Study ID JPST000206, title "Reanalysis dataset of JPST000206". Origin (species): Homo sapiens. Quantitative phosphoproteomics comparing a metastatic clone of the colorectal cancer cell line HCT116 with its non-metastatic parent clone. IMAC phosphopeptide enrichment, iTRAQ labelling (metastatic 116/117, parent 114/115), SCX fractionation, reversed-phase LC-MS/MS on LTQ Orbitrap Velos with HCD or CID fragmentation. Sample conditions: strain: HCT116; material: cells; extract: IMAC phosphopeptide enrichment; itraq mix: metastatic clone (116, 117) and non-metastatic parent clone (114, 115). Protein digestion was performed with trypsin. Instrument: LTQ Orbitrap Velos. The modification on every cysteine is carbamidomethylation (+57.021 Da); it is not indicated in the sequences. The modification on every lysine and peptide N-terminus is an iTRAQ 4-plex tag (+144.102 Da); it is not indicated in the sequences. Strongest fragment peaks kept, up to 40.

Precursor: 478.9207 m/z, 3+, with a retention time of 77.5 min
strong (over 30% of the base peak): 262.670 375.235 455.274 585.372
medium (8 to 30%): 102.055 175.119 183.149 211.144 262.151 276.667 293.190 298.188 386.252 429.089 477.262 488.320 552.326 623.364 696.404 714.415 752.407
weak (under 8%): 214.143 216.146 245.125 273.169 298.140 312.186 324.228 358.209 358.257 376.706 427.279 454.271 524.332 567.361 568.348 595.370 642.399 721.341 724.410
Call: AGLS[Phospho]PAEPLLSR
Confidence: 0.99
Formula: C57[13C]3H104N16[15N]O21P
Theoretical neutral mass: 1433.7401 Da
Precursor mass error: +0.1 ppm
Share of listed intensity explained: 70%
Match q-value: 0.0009
Species: Homo sapiens
Observed mass: 1433.740 Da
Interpreted peaks: imm. E 102.055 | y1 175.119 | int. PL-CO 183.149 | int. PL 211.144 | b1 216.146 | y2-NH3 245.125 | y2 262.151 | b2 273.169 | y5²⁺ 293.190 | int. PAE 298.140 | int. PLL 324.228 | y3-NH3 358.209 | a3 358.257 | y3 375.235 | b3 386.252 | b4-H3PO4 455.274 | y4 488.320 | b5-H3PO4 552.326 | y5-H2O 567.361 | y5-NH3 568.348 | y5 585.372 | b6-H3PO4 623.364 | y6-H2O 696.404 | y6 714.415 | b6 721.341 | b7-H3PO4 752.407